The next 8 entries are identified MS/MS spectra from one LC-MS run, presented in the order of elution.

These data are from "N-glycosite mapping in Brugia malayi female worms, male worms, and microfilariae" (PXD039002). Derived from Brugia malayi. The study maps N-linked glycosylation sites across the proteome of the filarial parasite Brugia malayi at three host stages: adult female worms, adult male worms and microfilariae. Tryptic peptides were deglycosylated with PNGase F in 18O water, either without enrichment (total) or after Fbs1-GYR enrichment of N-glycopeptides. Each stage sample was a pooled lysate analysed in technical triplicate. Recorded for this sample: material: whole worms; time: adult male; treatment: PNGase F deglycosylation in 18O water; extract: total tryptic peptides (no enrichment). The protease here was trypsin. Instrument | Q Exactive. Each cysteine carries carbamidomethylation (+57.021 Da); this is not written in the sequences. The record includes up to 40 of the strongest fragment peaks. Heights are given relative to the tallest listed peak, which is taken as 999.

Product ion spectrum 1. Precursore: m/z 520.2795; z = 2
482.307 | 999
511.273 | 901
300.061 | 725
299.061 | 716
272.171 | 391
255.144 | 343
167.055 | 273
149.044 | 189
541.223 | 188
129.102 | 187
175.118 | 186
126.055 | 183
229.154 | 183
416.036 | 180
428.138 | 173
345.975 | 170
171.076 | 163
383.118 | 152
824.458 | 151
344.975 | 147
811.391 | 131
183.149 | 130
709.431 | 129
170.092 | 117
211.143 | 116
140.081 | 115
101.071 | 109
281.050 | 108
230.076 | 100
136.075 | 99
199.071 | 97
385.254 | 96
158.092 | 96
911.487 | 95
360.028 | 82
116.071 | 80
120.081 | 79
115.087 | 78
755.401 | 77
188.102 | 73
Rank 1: QSDNLPLPR (confidence 99%)
Mods: none; Share of listed intensity explained: 51%
Assigned peaks: a1 (101.071) | y1-NH3 (158.092) | y1 (175.118) | LP-CO internal (183.149) | a2 (188.102) | b2-NH3 (199.071) | LP internal (211.143) | DN internal (230.076) | y2-NH3 (255.144) | y2 (272.171) | y3 (385.254) | b4-NH3 (428.138) | y4 (482.307) | p-H2O²⁺ (511.273) | b5-NH3 (541.223) | y6 (709.431) | y7 (824.458) | y8 (911.487)

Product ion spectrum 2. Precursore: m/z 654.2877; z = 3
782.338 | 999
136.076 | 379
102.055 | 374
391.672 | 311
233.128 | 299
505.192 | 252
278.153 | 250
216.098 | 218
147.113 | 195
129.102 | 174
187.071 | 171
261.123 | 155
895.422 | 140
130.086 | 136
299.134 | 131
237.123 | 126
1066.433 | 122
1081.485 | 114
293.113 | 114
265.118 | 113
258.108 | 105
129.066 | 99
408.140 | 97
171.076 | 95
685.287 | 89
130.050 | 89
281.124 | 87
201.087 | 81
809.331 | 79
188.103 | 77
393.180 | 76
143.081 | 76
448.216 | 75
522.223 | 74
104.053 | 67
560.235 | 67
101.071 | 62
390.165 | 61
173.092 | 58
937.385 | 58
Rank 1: NTTYEAEAGELPYEDMK (confidence 99%)
Mods: none; Share of listed intensity explained: 89%
Assigned peaks: AG-CO internal (101.071) | imm. E (102.055) | imm. M (104.053) | AG internal (129.066) | y1-H2O (129.102) | y1-NH3 (130.086) | imm. Y (136.076) | y1 (147.113) | EA-CO internal (173.092) | GE internal (187.071) | a2 (188.103) | EA internal (201.087) | b2 (216.098) | TY-CO internal (237.123) | EAG internal (258.108) | y2-NH3 (261.123) | TY internal (265.118) | y2 (278.153) | YE internal (293.113) | b3-H2O (299.134) | PYE internal (390.165) | y6²⁺ (391.672) | y3 (393.180) | YED internal (408.140) | y7²⁺ (448.216) | y4-NH3 (505.192) | y4 (522.223) | y5 (685.287) | y6 (782.338) | b7 (809.331) | y7 (895.422) | b9 (937.385) | b10 (1066.433) | y9 (1081.485)

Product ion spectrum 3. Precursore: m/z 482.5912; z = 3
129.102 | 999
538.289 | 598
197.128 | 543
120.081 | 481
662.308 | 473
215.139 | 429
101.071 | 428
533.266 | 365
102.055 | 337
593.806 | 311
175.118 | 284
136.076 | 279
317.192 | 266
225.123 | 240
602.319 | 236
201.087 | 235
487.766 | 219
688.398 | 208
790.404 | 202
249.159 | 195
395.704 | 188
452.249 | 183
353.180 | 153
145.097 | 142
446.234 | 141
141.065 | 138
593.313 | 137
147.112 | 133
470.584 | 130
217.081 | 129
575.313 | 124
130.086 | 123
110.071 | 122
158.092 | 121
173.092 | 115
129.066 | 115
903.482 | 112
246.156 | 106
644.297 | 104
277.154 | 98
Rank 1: ELQTALKESEAAR (confidence 99%)
Mods: none; Share of listed intensity explained: 63%
Assigned peaks: imm. Q (101.071) | a1 (102.055) | TA-CO internal (145.097) | y1-NH3 (158.092) | TA internal (173.092) | y1 (175.118) | EA internal (201.087) | a2 (215.139) | ES internal (217.081) | b2-H2O (225.123) | y2 (246.156) | y3 (317.192) | b3-H2O (353.180) | y7²⁺ (395.704) | y4 (446.234) | y8²⁺ (452.249) | y9²⁺ (487.766) | y5 (533.266) | y10²⁺ (538.289) | y11-H2O²⁺ (593.313) | y11-NH3²⁺ (593.806) | y11²⁺ (602.319) | y6-H2O (644.297) | y6 (662.308) | y7 (790.404) | y8 (903.482)

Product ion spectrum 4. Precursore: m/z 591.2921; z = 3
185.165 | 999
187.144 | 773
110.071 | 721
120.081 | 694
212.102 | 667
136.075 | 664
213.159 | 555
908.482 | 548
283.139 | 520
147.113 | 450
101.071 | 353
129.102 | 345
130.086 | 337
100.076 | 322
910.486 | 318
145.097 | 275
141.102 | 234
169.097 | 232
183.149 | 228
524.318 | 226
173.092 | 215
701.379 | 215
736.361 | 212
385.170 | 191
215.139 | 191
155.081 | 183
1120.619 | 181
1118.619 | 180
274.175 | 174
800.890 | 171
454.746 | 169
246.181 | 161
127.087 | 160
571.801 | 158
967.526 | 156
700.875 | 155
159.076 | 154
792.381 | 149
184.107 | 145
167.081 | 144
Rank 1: ATQDDVFDQHAANLVK (confidence 90%)
Mods: none; Share of listed intensity explained: 36%
Assigned peaks: imm. Q (101.071) | imm. H (110.071) | imm. F (120.081) | y1-H2O (129.102) | y1-NH3 (130.086) | a2 (145.097) | y1 (147.113) | b2-H2O (155.081) | b2 (173.092) | y2 (246.181) | b3-H2O (283.139) | y10²⁺ (571.801) | y13²⁺ (736.361)

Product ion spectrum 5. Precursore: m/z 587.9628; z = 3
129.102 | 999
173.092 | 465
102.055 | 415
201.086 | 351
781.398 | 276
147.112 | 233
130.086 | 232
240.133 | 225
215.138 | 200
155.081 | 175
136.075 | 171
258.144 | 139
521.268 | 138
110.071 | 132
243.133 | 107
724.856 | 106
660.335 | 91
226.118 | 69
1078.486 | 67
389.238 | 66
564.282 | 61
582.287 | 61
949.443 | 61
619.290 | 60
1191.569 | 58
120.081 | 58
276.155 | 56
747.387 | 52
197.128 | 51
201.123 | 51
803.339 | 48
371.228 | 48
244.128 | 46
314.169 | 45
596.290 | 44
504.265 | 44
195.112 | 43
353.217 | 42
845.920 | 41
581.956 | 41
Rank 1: AELEKLESDKDDLEK (confidence 99%)
Mods: none; Share of listed intensity explained: 81%
Assigned peaks: imm. E (102.055) | y1-H2O (129.102) | y1-NH3 (130.086) | y1 (147.112) | a2 (173.092) | b2 (201.086) | EL-CO internal (215.138) | EL internal (243.133) | DK internal (244.128) | y2-H2O (258.144) | y2 (276.155) | b3 (314.169) | y3-H2O (371.228) | y3 (389.238) | y4 (504.265) | y13³⁺ (521.268) | y14³⁺ (564.282) | p-H2O³⁺ (581.956) | p-NH3³⁺ (582.287) | y10²⁺ (596.290) | y5 (619.290) | y11²⁺ (660.335) | y12²⁺ (724.856) | y6 (747.387) | y13²⁺ (781.398) | y14²⁺ (845.920) | y8 (949.443) | y9 (1078.486) | y10 (1191.569)

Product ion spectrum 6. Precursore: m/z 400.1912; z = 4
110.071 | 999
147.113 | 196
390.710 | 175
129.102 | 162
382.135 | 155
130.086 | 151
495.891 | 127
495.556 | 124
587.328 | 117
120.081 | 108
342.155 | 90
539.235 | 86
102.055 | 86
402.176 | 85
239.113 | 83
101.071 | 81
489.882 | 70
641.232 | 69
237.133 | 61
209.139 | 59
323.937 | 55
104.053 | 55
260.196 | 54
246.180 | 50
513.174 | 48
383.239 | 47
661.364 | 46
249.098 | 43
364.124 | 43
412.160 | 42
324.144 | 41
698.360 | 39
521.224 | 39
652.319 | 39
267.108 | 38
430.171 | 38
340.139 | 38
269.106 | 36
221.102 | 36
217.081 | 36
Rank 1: IDEHMQEQGFHVK (confidence 90%)
Mods: none; Share of listed intensity explained: 76%
Assigned peaks: imm. Q (101.071) | imm. E (102.055) | imm. M (104.053) | imm. H (110.071) | imm. F (120.081) | y1-H2O (129.102) | y1-NH3 (130.086) | y1 (147.113) | HV-CO internal (209.139) | HV internal (237.133) | EH-CO internal (239.113) | y2 (246.180) | EH-H2O internal (249.098) | EH internal (267.108) | HM internal (269.106) | GFH internal (342.155) | DEH-H2O internal (364.124) | DEH internal (382.135) | y3 (383.239) | y12³⁺ (495.556) | y12³⁺ iso1 (495.891) | DEHM internal (513.174) | y5 (587.328) | y6-NH3 (698.360)

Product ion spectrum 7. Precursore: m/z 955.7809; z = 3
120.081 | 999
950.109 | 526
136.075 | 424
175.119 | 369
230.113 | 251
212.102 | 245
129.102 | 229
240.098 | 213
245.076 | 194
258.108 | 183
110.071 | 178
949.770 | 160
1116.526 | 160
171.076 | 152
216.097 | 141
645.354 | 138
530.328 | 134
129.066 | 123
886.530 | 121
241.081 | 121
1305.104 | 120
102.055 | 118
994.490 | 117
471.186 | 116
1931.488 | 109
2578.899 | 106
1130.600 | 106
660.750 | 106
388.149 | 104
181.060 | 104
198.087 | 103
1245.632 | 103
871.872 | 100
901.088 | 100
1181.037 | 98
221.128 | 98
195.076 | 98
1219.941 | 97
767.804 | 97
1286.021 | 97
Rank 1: QEFTQDEANTIEDVDEDKIDEIIR (confidence 90%)
Mods: none; Share of listed intensity explained: 61%
Assigned peaks: imm. E (102.055) | imm. F (120.081) | y1 (175.119) | NT-H2O internal (198.087) | NT internal (216.097) | a2 (230.113) | b2-H2O (240.098) | b2-NH3 (241.081) | DE internal (245.076) | b2 (258.108) | b3-NH3 (388.149) | y4 (530.328) | y5 (645.354) | y7 (886.530) | p-H2O³⁺ (949.770) | p-NH3³⁺ (950.109) | y17²⁺ (994.490) | y19²⁺ (1116.526) | y9 (1130.600) | y10 (1245.632)

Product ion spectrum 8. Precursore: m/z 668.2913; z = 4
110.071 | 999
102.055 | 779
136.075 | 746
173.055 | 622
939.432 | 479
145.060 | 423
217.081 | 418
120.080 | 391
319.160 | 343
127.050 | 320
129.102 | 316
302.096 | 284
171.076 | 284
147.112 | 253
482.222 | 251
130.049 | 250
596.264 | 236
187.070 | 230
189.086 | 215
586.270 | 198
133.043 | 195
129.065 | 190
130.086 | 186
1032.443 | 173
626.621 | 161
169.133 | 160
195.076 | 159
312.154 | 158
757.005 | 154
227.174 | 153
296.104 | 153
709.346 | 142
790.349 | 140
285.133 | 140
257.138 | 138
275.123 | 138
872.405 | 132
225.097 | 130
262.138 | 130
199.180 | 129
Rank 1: DGETDSSTPVDHHFICYLNYGDK (confidence 99%)
Mods: only the fixed ones; Share of listed intensity explained: 84%
Assigned peaks: imm. E (102.055) | imm. H (110.071) | imm. F (120.080) | y1-H2O (129.102) | y1-NH3 (130.086) | imm. C(cam) (133.043) | imm. Y (136.075) | a2 (145.060) | y1 (147.112) | ST-H2O internal (171.076) | b2 (173.055) | GE internal (187.070) | ST internal (189.086) | TD internal (217.081) | HF-CO internal (257.138) | y2 (262.138) | HH internal (275.123) | HF internal (285.133) | b3 (302.096) | PVD internal (312.154) | y3 (319.160) | y4 (482.222) | PVDHH internal (586.270) | y5 (596.264) | y15³⁺ (626.621) | y6 (709.346) | y20³⁺ (790.349) | y7 (872.405) | y15²⁺ (939.432) | y8 (1032.443)